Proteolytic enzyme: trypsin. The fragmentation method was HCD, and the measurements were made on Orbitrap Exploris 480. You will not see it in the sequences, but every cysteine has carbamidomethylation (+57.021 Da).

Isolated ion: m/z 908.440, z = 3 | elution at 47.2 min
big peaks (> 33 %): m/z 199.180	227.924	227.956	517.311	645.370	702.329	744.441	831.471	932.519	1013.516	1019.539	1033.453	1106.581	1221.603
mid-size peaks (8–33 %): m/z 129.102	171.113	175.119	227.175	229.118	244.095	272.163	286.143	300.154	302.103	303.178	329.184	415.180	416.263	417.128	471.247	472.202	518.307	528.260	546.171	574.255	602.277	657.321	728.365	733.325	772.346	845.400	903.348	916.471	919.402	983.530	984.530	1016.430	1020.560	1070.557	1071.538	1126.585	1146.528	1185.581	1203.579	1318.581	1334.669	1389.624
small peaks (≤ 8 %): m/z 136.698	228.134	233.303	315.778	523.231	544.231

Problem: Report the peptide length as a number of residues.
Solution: Peptide length = 25 residues.

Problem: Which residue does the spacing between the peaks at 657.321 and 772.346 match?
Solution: With a residue mass of 115.027, aspartate (D) matches the gap of 115.025.

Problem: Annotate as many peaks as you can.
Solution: 175.119 y1 +R; 303.178 y2 +Q; 416.263 y3 +I; 517.311 y4 +T; 645.370 y5 +Q; 744.441 y6 +V; 831.471 y7 +S; 932.519 y8 +T; 1019.539 y9 +S; 1106.581 y10 +S; 1221.603 y11 +D; 227.175 b2 +LL; 471.247 b4 +ED; 528.260 b5 +G; 657.321 b6 +E; 772.346 b7 +D; 919.402 b8 +F; 1033.453 b9 +N; 1146.528 b10 +L; 1318.581 b12 +GD; 1389.624 b13 +A; 1203.579 y11-H2O; 1016.430 b9-NH3; 199.180 a2; 171.113 int(LG); 228.134 int(NL); 229.118 int(LD); 244.095 int(GDA); 300.154 int(DAL); 329.184 int(VQT); 415.180 int(LEDG); 417.128 int(DGED)

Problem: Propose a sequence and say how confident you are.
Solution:
* LLEDGEDFNLGDALDSSTSVQTIQR 0.99